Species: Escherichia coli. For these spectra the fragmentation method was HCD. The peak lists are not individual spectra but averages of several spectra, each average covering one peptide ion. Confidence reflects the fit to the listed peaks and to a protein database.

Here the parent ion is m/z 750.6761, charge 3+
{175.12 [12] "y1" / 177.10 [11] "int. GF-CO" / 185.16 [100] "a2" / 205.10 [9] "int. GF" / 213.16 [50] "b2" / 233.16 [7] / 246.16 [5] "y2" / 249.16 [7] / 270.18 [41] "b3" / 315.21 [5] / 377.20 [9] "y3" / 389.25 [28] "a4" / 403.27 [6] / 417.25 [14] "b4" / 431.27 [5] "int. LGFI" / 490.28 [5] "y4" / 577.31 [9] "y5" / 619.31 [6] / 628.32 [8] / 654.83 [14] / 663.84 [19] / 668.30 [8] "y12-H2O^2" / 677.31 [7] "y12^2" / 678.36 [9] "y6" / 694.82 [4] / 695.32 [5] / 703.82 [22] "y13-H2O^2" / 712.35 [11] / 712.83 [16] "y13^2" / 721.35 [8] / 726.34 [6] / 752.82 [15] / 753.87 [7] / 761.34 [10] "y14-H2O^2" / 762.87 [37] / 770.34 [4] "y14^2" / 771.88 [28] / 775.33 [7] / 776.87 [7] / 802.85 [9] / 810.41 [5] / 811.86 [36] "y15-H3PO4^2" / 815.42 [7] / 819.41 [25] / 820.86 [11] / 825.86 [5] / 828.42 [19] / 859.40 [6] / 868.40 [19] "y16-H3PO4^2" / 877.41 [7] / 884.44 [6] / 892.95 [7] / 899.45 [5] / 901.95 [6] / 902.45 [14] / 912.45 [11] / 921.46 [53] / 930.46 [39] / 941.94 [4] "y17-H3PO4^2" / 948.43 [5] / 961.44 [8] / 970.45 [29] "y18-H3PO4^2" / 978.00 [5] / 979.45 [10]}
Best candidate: VLGFIT(ph)DAGGRTSH(ph)TSIMAR 95%
Modifications: phosphorylation on T6 and phosphorylation on H14
Bonds covered: 12 of 19
Species: Escherichia coli